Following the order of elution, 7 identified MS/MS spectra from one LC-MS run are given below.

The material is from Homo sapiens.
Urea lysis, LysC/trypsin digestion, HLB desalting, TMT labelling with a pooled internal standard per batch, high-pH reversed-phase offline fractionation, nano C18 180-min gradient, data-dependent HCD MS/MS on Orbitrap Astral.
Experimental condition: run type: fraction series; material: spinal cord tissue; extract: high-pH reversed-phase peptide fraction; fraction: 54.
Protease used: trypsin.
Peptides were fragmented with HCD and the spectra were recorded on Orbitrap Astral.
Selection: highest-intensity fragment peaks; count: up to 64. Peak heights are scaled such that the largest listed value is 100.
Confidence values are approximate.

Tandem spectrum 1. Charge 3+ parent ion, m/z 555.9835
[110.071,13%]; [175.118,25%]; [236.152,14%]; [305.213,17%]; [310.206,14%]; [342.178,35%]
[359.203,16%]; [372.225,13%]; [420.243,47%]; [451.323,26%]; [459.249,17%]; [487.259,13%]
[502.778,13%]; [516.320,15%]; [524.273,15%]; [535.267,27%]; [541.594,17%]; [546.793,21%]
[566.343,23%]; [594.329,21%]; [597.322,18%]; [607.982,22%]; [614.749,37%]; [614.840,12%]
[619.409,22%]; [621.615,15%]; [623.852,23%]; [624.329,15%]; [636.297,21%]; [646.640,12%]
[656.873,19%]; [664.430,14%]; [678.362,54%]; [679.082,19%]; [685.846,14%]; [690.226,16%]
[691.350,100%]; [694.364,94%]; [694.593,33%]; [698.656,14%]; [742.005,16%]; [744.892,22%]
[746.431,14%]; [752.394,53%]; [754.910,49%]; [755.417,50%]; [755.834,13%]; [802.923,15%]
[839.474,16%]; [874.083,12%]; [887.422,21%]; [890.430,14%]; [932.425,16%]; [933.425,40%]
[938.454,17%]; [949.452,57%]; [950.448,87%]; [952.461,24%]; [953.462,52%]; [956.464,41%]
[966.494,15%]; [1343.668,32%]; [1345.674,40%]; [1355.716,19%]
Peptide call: [TMTpro]-DDLNERPAK[TMTpro]
Certainty: 90%
Fragment assignments:
[110.071,13%] <unassigned>; [175.118,25%] <unassigned>; [236.152,14%] <unassigned>; [305.213,17%] <whole tag>; [310.206,14%] <y3++>; [342.178,35%] <unassigned>
[359.203,16%] <unassigned>; [372.225,13%] <unassigned>; [420.243,47%] <b1>; [451.323,26%] <y1>; [459.249,17%] <unassigned>; [487.259,13%] <unassigned>
[502.778,13%] <unassigned>; [516.320,15%] <unassigned>; [524.273,15%] <b6++>; [535.267,27%] <b2>; [541.594,17%] <unassigned>; [546.793,21%] <unassigned>
[566.343,23%] <y7++>; [594.329,21%] <unassigned>; [597.322,18%] <unassigned>; [607.982,22%] <unassigned>; [614.749,37%] <unassigned>; [614.840,12%] <y8-H2O++>
[619.409,22%] <y3>; [621.615,15%] <unassigned>; [623.852,23%] <y8++>; [624.329,15%] <unassigned>; [636.297,21%] <unassigned>; [646.640,12%] <unassigned>
[656.873,19%] <unassigned>; [664.430,14%] <unassigned>; [678.362,54%] <unassigned>; [679.082,19%] <unassigned>; [685.846,14%] <unassigned>; [690.226,16%] <unassigned>
[691.350,100%] <unassigned>; [694.364,94%] <unassigned>; [694.593,33%] <unassigned>; [698.656,14%] <unassigned>; [742.005,16%] <unassigned>; [744.892,22%] <unassigned>
[746.431,14%] <unassigned>; [752.394,53%] <unassigned>; [754.910,49%] <unassigned>; [755.417,50%] <unassigned>; [755.834,13%] <unassigned>; [802.923,15%] <unassigned>
[839.474,16%] <unassigned>; [874.083,12%] <unassigned>; [887.422,21%] <unassigned>; [890.430,14%] <unassigned>; [932.425,16%] <unassigned>; [933.425,40%] <unassigned>
[938.454,17%] <unassigned>; [949.452,57%] <unassigned>; [950.448,87%] <unassigned>; [952.461,24%] <unassigned>; [953.462,52%] <unassigned>; [956.464,41%] <unassigned>
[966.494,15%] <unassigned>; [1343.668,32%] <unassigned>; [1345.674,40%] <unassigned>; [1355.716,19%] <unassigned>

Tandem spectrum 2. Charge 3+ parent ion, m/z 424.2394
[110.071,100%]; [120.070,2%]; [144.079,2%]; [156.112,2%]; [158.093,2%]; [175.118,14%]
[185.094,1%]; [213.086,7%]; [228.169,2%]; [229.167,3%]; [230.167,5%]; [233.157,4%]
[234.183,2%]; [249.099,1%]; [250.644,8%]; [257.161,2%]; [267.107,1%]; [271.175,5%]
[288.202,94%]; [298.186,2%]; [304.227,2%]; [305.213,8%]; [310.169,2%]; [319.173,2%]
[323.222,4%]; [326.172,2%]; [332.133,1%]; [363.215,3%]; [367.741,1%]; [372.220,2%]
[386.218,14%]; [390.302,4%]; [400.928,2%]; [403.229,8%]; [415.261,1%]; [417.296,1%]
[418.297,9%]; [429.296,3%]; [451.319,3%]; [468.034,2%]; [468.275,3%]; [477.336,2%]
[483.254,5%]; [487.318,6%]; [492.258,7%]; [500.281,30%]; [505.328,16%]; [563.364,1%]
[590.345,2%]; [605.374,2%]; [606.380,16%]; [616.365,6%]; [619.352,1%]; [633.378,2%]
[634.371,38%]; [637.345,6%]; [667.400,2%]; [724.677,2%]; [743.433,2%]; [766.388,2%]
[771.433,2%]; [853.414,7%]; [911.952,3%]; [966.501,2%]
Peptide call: [TMTpro]-LSEHPDIR
Certainty: 99%
Fragment assignments:
[110.071,100%] <immonium H>; [120.070,2%] <unassigned>; [144.079,2%] <unassigned>; [156.112,2%] <unassigned>; [158.093,2%] <y1-NH3>; [175.118,14%] <y1>
[185.094,1%] <unassigned>; [213.086,7%] <internal-PD>; [228.169,2%] <unassigned>; [229.167,3%] <unassigned>; [230.167,5%] <unassigned>; [233.157,4%] <unassigned>
[234.183,2%] <unassigned>; [249.099,1%] <internal-EH-H2O>; [250.644,8%] <y4++>; [257.161,2%] <unassigned>; [267.107,1%] <internal-EH>; [271.175,5%] <y2-NH3>
[288.202,94%] <y2>; [298.186,2%] <unassigned>; [304.227,2%] <unassigned>; [305.213,8%] <whole tag>; [310.169,2%] <y5-H2O++>; [319.173,2%] <y5++>
[323.222,4%] <unassigned>; [326.172,2%] <internal-PDI>; [332.133,1%] <unassigned>; [363.215,3%] <unassigned>; [367.741,1%] <unassigned>; [372.220,2%] <unassigned>
[386.218,14%] <b4++>; [390.302,4%] <a1>; [400.928,2%] <unassigned>; [403.229,8%] <y3>; [415.261,1%] <unassigned>; [417.296,1%] <unassigned>
[418.297,9%] <b1>; [429.296,3%] <unassigned>; [451.319,3%] <unassigned>; [468.034,2%] <unassigned>; [468.275,3%] <unassigned>; [477.336,2%] <a2>
[483.254,5%] <y4-NH3>; [487.318,6%] <b2-H2O>; [492.258,7%] <b6++>; [500.281,30%] <y4>; [505.328,16%] <b2>; [563.364,1%] <unassigned>
[590.345,2%] <unassigned>; [605.374,2%] <unassigned>; [606.380,16%] <a3>; [616.365,6%] <b3-H2O>; [619.352,1%] <unassigned>; [633.378,2%] <unassigned>
[634.371,38%] <b3>; [637.345,6%] <y5>; [667.400,2%] <unassigned>; [724.677,2%] <unassigned>; [743.433,2%] <a4>; [766.388,2%] <y6>
[771.433,2%] <b4>; [853.414,7%] <y7>; [911.952,3%] <unassigned>; [966.501,2%] <unassigned>

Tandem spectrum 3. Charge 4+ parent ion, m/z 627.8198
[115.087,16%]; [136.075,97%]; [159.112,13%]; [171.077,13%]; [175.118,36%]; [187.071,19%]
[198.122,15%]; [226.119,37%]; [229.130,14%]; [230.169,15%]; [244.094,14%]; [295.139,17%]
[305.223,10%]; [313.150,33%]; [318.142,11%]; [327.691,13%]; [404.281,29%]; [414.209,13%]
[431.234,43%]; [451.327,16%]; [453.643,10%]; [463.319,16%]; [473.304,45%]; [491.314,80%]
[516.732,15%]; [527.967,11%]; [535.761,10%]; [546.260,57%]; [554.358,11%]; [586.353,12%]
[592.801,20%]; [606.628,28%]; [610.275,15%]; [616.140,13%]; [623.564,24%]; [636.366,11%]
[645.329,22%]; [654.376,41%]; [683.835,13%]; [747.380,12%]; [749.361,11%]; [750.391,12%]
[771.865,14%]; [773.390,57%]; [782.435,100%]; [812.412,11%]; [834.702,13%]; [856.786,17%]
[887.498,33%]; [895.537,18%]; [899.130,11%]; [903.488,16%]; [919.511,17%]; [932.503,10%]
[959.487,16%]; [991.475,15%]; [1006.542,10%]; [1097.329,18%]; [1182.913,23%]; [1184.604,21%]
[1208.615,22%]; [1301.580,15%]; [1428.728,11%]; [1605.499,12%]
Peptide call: [TMTpro]-VSYQLADGGEPQSVQVDGQAR
Certainty: 99%
Fragment assignments:
[115.087,16%] <unassigned>; [136.075,97%] <immonium Y>; [159.112,13%] <unassigned>; [171.077,13%] <unassigned>; [175.118,36%] <y1>; [187.071,19%] <internal-AD>
[198.122,15%] <internal-PQ-CO>; [226.119,37%] <internal-PQ>; [229.130,14%] <y2-NH3>; [230.169,15%] <unassigned>; [244.094,14%] <internal-ADG>; [295.139,17%] <internal-PQS-H2O>
[305.223,10%] <unassigned>; [313.150,33%] <internal-PQS>; [318.142,11%] <unassigned>; [327.691,13%] <unassigned>; [404.281,29%] <b1>; [414.209,13%] <y4-NH3>
[431.234,43%] <y4>; [451.327,16%] <unassigned>; [453.643,10%] <unassigned>; [463.319,16%] <a2>; [473.304,45%] <b2-H2O>; [491.314,80%] <b2>
[516.732,15%] <unassigned>; [527.967,11%] <unassigned>; [535.761,10%] <y10-NH3++>; [546.260,57%] <y5>; [554.358,11%] <unassigned>; [586.353,12%] <unassigned>
[592.801,20%] <y11++>; [606.628,28%] <unassigned>; [610.275,15%] <unassigned>; [616.140,13%] <unassigned>; [623.564,24%] <precursor-NH3++++>; [636.366,11%] <b3-H2O>
[645.329,22%] <y6>; [654.376,41%] <b3>; [683.835,13%] <unassigned>; [747.380,12%] <unassigned>; [749.361,11%] <unassigned>; [750.391,12%] <unassigned>
[771.865,14%] <y15++>; [773.390,57%] <y7>; [782.435,100%] <b4>; [812.412,11%] <unassigned>; [834.702,13%] <unassigned>; [856.786,17%] <unassigned>
[887.498,33%] <unassigned>; [895.537,18%] <unassigned>; [899.130,11%] <unassigned>; [903.488,16%] <unassigned>; [919.511,17%] <unassigned>; [932.503,10%] <unassigned>
[959.487,16%] <y9>; [991.475,15%] <unassigned>; [1006.542,10%] <unassigned>; [1097.329,18%] <unassigned>; [1182.913,23%] <unassigned>; [1184.604,21%] <y11>
[1208.615,22%] <unassigned>; [1301.580,15%] <unassigned>; [1428.728,11%] <unassigned>; [1605.499,12%] <unassigned>

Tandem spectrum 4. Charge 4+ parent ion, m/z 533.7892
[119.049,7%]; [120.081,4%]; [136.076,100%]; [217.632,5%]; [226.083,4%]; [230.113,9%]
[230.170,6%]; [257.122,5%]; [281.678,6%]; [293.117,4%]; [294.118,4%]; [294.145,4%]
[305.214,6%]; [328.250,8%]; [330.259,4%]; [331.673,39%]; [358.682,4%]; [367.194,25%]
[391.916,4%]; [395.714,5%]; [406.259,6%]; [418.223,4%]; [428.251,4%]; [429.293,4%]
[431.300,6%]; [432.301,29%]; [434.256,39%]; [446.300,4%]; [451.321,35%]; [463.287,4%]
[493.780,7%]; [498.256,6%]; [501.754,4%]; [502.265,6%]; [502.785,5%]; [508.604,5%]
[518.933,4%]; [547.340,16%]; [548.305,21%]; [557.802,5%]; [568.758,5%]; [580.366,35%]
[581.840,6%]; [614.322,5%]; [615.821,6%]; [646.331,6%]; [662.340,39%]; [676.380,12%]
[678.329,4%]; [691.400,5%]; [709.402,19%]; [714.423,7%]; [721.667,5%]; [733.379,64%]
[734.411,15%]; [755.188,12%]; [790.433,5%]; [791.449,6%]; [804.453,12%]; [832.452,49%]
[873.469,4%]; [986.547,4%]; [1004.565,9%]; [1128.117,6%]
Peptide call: [TMTpro]-EIENLTQQYEEK[TMTpro]
Certainty: 99%
Fragment assignments:
[119.049,7%] <unassigned>; [120.081,4%] <unassigned>; [136.076,100%] <immonium Y>; [217.632,5%] <unassigned>; [226.083,4%] <unassigned>; [230.113,9%] <unassigned>
[230.170,6%] <unassigned>; [257.122,5%] <unassigned>; [281.678,6%] <y2-H2O++>; [293.117,4%] <unassigned>; [294.118,4%] <unassigned>; [294.145,4%] <unassigned>
[305.214,6%] <whole tag>; [328.250,8%] <unassigned>; [330.259,4%] <unassigned>; [331.673,39%] <unassigned>; [358.682,4%] <unassigned>; [367.194,25%] <unassigned>
[391.916,4%] <unassigned>; [395.714,5%] <unassigned>; [406.259,6%] <a1>; [418.223,4%] <unassigned>; [428.251,4%] <unassigned>; [429.293,4%] <unassigned>
[431.300,6%] <unassigned>; [432.301,29%] <unassigned>; [434.256,39%] <b1>; [446.300,4%] <unassigned>; [451.321,35%] <y1>; [463.287,4%] <unassigned>
[493.780,7%] <unassigned>; [498.256,6%] <unassigned>; [501.754,4%] <unassigned>; [502.265,6%] <unassigned>; [502.785,5%] <unassigned>; [508.604,5%] <unassigned>
[518.933,4%] <unassigned>; [547.340,16%] <b2>; [548.305,21%] <unassigned>; [557.802,5%] <unassigned>; [568.758,5%] <unassigned>; [580.366,35%] <y2>
[581.840,6%] <unassigned>; [614.322,5%] <unassigned>; [615.821,6%] <unassigned>; [646.331,6%] <unassigned>; [662.340,39%] <unassigned>; [676.380,12%] <b3>
[678.329,4%] <unassigned>; [691.400,5%] <y3-H2O>; [709.402,19%] <y3>; [714.423,7%] <unassigned>; [721.667,5%] <unassigned>; [733.379,64%] <unassigned>
[734.411,15%] <unassigned>; [755.188,12%] <unassigned>; [790.433,5%] <b4>; [791.449,6%] <unassigned>; [804.453,12%] <unassigned>; [832.452,49%] <unassigned>
[873.469,4%] <unassigned>; [986.547,4%] <b6-H2O>; [1004.565,9%] <b6>; [1128.117,6%] <unassigned>

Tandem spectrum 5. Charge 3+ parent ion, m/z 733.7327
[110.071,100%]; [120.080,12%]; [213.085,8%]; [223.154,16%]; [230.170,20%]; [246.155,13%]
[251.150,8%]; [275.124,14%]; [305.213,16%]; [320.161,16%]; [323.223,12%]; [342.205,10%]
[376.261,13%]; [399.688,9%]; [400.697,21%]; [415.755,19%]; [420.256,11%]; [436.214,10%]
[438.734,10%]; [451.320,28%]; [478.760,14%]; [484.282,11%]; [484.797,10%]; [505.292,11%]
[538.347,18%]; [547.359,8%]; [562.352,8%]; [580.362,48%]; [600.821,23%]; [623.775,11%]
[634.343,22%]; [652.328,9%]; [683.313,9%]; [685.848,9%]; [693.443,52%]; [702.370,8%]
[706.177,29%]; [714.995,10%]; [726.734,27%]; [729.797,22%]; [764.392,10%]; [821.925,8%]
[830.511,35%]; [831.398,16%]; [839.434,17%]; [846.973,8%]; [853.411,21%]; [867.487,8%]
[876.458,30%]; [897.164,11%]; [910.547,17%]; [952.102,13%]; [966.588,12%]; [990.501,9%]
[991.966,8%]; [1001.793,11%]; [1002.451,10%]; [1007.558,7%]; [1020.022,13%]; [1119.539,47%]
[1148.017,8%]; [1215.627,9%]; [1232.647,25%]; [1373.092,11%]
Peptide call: [TMTpro]-AEELENELHHLEK[TMTpro]
Certainty: 99%
Fragment assignments:
[110.071,100%] <immonium H>; [120.080,12%] <unassigned>; [213.085,8%] <unassigned>; [223.154,16%] <internal-LH-CO>; [230.170,20%] <unassigned>; [246.155,13%] <unassigned>
[251.150,8%] <internal-LH>; [275.124,14%] <internal-HH>; [305.213,16%] <whole tag>; [320.161,16%] <unassigned>; [323.223,12%] <unassigned>; [342.205,10%] <unassigned>
[376.261,13%] <unassigned>; [399.688,9%] <unassigned>; [400.697,21%] <unassigned>; [415.755,19%] <y4++>; [420.256,11%] <unassigned>; [436.214,10%] <unassigned>
[438.734,10%] <unassigned>; [451.320,28%] <y1>; [478.760,14%] <unassigned>; [484.282,11%] <y5++>; [484.797,10%] <unassigned>; [505.292,11%] <b2>
[538.347,18%] <unassigned>; [547.359,8%] <unassigned>; [562.352,8%] <y2-H2O>; [580.362,48%] <y2>; [600.821,23%] <unassigned>; [623.775,11%] <unassigned>
[634.343,22%] <b3>; [652.328,9%] <unassigned>; [683.313,9%] <unassigned>; [685.848,9%] <unassigned>; [693.443,52%] <y3>; [702.370,8%] <unassigned>
[706.177,29%] <unassigned>; [714.995,10%] <unassigned>; [726.734,27%] <unassigned>; [729.797,22%] <unassigned>; [764.392,10%] <unassigned>; [821.925,8%] <unassigned>
[830.511,35%] <y4>; [831.398,16%] <unassigned>; [839.434,17%] <y11-NH3++>; [846.973,8%] <unassigned>; [853.411,21%] <unassigned>; [867.487,8%] <unassigned>
[876.458,30%] <b5>; [897.164,11%] <unassigned>; [910.547,17%] <unassigned>; [952.102,13%] <unassigned>; [966.588,12%] <unassigned>; [990.501,9%] <b6>
[991.966,8%] <unassigned>; [1001.793,11%] <unassigned>; [1002.451,10%] <unassigned>; [1007.558,7%] <unassigned>; [1020.022,13%] <unassigned>; [1119.539,47%] <b7>
[1148.017,8%] <unassigned>; [1215.627,9%] <unassigned>; [1232.647,25%] <b8>; [1373.092,11%] <unassigned>

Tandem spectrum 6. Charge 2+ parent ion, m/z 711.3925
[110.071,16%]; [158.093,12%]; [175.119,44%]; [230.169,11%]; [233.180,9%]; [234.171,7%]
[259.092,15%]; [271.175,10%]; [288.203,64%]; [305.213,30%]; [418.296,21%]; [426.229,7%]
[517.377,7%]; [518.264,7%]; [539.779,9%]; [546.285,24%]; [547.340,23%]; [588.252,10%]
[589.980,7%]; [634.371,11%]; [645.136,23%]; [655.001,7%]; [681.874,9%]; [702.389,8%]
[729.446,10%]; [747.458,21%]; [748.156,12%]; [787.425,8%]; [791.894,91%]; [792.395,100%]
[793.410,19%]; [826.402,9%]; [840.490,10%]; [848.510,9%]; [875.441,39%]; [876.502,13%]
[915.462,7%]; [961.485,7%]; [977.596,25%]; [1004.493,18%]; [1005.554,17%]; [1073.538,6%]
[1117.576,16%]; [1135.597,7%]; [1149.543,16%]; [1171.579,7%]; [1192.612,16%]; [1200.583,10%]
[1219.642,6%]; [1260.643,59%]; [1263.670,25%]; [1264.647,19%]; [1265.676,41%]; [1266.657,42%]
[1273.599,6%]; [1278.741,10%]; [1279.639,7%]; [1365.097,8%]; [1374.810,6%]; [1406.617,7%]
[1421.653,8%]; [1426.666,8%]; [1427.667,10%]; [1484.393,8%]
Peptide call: [TMTpro]-IESLEEEIR
Certainty: 99%
Fragment assignments:
[110.071,16%] <unassigned>; [158.093,12%] <y1-NH3>; [175.119,44%] <y1>; [230.169,11%] <unassigned>; [233.180,9%] <unassigned>; [234.171,7%] <unassigned>
[259.092,15%] <unassigned>; [271.175,10%] <y2-NH3>; [288.203,64%] <y2>; [305.213,30%] <whole tag>; [418.296,21%] <b1>; [426.229,7%] <unassigned>
[517.377,7%] <unassigned>; [518.264,7%] <unassigned>; [539.779,9%] <unassigned>; [546.285,24%] <y4>; [547.340,23%] <b2>; [588.252,10%] <unassigned>
[589.980,7%] <unassigned>; [634.371,11%] <b3>; [645.136,23%] <unassigned>; [655.001,7%] <unassigned>; [681.874,9%] <unassigned>; [702.389,8%] <precursor-H2O++>
[729.446,10%] <b4-H2O>; [747.458,21%] <b4>; [748.156,12%] <unassigned>; [787.425,8%] <unassigned>; [791.894,91%] <unassigned>; [792.395,100%] <unassigned>
[793.410,19%] <unassigned>; [826.402,9%] <unassigned>; [840.490,10%] <unassigned>; [848.510,9%] <a5>; [875.441,39%] <y7>; [876.502,13%] <b5>
[915.462,7%] <unassigned>; [961.485,7%] <unassigned>; [977.596,25%] <unassigned>; [1004.493,18%] <y8>; [1005.554,17%] <b6>; [1073.538,6%] <unassigned>
[1117.576,16%] <unassigned>; [1135.597,7%] <unassigned>; [1149.543,16%] <unassigned>; [1171.579,7%] <unassigned>; [1192.612,16%] <unassigned>; [1200.583,10%] <unassigned>
[1219.642,6%] <unassigned>; [1260.643,59%] <unassigned>; [1263.670,25%] <unassigned>; [1264.647,19%] <unassigned>; [1265.676,41%] <unassigned>; [1266.657,42%] <unassigned>
[1273.599,6%] <unassigned>; [1278.741,10%] <unassigned>; [1279.639,7%] <unassigned>; [1365.097,8%] <unassigned>; [1374.810,6%] <unassigned>; [1406.617,7%] <unassigned>
[1421.653,8%] <unassigned>; [1426.666,8%] <unassigned>; [1427.667,10%] <unassigned>; [1484.393,8%] <unassigned>

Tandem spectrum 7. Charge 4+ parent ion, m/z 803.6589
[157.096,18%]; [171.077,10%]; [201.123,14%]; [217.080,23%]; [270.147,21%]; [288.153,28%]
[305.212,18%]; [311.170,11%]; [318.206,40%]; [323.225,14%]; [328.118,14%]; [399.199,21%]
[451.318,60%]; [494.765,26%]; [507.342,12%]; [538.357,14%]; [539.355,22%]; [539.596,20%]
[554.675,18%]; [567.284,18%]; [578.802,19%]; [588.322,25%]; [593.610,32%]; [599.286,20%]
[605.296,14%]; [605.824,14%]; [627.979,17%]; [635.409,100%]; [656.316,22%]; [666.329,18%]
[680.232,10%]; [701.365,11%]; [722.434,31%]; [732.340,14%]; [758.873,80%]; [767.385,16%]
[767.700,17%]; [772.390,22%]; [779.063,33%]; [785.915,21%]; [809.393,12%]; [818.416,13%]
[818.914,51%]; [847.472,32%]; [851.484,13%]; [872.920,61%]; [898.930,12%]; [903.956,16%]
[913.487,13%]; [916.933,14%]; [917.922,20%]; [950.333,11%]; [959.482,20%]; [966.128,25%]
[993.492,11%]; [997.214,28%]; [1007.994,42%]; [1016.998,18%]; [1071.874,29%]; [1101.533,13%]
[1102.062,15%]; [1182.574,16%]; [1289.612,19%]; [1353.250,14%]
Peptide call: [TMTpro]-DRWPEVSPEDTQSLSLSEESPSK[TMTpro]
Certainty: 90%
Fragment assignments:
[157.096,18%] <unassigned>; [171.077,10%] <unassigned>; [201.123,14%] <unassigned>; [217.080,23%] <unassigned>; [270.147,21%] <unassigned>; [288.153,28%] <unassigned>
[305.212,18%] <whole tag>; [311.170,11%] <unassigned>; [318.206,40%] <y3++>; [323.225,14%] <unassigned>; [328.118,14%] <unassigned>; [399.199,21%] <unassigned>
[451.318,60%] <y1>; [494.765,26%] <b5++>; [507.342,12%] <unassigned>; [538.357,14%] <y2>; [539.355,22%] <unassigned>; [539.596,20%] <unassigned>
[554.675,18%] <unassigned>; [567.284,18%] <unassigned>; [578.802,19%] <b7-H2O++>; [588.322,25%] <unassigned>; [593.610,32%] <unassigned>; [599.286,20%] <unassigned>
[605.296,14%] <unassigned>; [605.824,14%] <unassigned>; [627.979,17%] <unassigned>; [635.409,100%] <y3>; [656.316,22%] <unassigned>; [666.329,18%] <unassigned>
[680.232,10%] <unassigned>; [701.365,11%] <unassigned>; [722.434,31%] <y4>; [732.340,14%] <unassigned>; [758.873,80%] <unassigned>; [767.385,16%] <unassigned>
[767.700,17%] <unassigned>; [772.390,22%] <unassigned>; [779.063,33%] <unassigned>; [785.915,21%] <unassigned>; [809.393,12%] <unassigned>; [818.416,13%] <unassigned>
[818.914,51%] <unassigned>; [847.472,32%] <unassigned>; [851.484,13%] <y5>; [872.920,61%] <b12++>; [898.930,12%] <unassigned>; [903.956,16%] <unassigned>
[913.487,13%] <unassigned>; [916.933,14%] <unassigned>; [917.922,20%] <unassigned>; [950.333,11%] <unassigned>; [959.482,20%] <unassigned>; [966.128,25%] <unassigned>
[993.492,11%] <unassigned>; [997.214,28%] <unassigned>; [1007.994,42%] <b15-NH3++>; [1016.998,18%] <unassigned>; [1071.874,29%] <unassigned>; [1101.533,13%] <unassigned>
[1102.062,15%] <unassigned>; [1182.574,16%] <unassigned>; [1289.612,19%] <unassigned>; [1353.250,14%] <unassigned>